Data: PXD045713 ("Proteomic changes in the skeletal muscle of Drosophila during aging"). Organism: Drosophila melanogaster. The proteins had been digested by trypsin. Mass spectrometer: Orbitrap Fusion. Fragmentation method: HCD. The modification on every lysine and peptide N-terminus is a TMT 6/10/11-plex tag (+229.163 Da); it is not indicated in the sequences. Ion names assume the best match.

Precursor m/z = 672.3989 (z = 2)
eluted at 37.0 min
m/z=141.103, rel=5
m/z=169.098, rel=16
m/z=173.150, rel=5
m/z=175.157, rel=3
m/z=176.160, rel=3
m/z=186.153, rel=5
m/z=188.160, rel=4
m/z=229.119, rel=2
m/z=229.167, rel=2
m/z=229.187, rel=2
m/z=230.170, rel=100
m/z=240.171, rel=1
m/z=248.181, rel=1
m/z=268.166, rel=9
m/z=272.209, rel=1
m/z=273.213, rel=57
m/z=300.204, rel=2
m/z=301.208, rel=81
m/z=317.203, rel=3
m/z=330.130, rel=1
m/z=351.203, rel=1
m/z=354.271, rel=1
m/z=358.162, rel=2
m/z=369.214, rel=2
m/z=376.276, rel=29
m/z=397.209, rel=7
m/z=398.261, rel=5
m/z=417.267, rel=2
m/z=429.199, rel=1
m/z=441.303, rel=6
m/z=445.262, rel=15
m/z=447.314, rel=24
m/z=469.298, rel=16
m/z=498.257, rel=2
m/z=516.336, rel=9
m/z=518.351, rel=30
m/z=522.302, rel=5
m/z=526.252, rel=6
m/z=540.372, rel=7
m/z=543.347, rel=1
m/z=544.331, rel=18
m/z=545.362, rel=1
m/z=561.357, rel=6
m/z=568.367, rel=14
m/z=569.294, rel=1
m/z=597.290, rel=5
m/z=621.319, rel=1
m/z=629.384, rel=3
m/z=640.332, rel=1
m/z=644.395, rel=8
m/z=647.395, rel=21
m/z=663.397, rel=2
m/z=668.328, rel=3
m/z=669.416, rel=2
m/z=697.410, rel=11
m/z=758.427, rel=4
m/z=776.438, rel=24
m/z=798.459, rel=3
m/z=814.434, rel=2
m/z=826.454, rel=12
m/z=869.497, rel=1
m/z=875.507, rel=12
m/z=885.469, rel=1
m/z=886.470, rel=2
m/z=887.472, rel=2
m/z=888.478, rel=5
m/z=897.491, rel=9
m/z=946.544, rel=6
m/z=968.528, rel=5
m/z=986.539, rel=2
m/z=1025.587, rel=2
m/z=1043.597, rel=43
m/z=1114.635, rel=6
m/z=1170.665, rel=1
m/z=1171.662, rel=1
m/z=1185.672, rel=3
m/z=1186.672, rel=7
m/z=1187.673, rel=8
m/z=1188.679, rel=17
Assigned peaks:
141.10  internal-PA-CO
169.10  internal-PA
229.12  internal-VE
230.17  cleaved tag
268.17  internal-PAV
273.21  a1
301.21  b1
330.13  internal-EEA
358.16  internal-VEE
376.28  y1
397.21  internal-PAVE
398.26  b2
429.20  internal-AVEE
441.30  a3
447.31  y2
469.30  b3
518.35  y3
522.30  y8++
526.25  internal-PAVEE
540.37  a4
568.37  b4
597.29  internal-PAVEEA
629.38  y4-H2O
647.40  y4
663.40  precursor-H2O++
669.42  a5
697.41  b5
758.43  y5-H2O
776.44  y5
798.46  a6
826.45  b6
869.50  a7
875.51  y6
897.49  b7
946.54  y7
968.53  b8
1025.59  y8-H2O
1043.60  y8
Match: APAVEEAAK
Certainty: confident, 99%
Modified residues: only the fixed ones | Theoretical neutral mass: 1342.7862 Da | Error: -2.2 ppm | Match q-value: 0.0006 | Order not shown by the fragments: none